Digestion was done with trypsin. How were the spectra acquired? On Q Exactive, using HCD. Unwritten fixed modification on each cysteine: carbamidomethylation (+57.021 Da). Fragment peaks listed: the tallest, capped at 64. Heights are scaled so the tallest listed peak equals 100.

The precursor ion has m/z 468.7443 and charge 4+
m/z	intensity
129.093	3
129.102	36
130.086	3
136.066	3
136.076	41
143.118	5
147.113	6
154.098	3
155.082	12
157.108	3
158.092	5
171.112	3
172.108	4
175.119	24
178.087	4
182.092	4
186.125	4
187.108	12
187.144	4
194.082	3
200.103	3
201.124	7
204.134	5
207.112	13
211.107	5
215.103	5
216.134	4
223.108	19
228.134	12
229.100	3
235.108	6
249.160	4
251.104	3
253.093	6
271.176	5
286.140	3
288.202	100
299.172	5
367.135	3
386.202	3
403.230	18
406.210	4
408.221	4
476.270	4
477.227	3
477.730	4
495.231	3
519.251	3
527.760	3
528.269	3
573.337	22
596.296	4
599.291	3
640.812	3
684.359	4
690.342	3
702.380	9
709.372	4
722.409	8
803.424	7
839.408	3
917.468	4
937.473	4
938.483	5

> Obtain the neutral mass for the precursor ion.
From (m/z − 1.00728) × 4 we get 1870.948 Da.

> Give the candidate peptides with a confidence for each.
VQAYLKDHNTEGLDIR
ID confidence: almost certain, 99%

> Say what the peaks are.
Imm-Y (136.08), internal GL-28 (143.12), y1-18 (157.11), y1-17 (158.09), internal GL (171.11), internal QA-28 (172.11), y1 (175.12), internal QA (200.10), internal AY-28 (207.11), b2-17 (211.11), b2 (228.13), internal AY (235.11), internal DH (253.09), a3 (271.18), internal GLD (286.14), y2 (288.20), b3 (299.17), internal DHN (367.14), y3-17 (386.20), y3 (403.23), internal KDHN (495.23), y9-17^2 (519.25), y5 (573.34), y11-17^2 (640.81), y6 (702.38), y7 (803.42), y8 (917.47), b8-17 (938.48)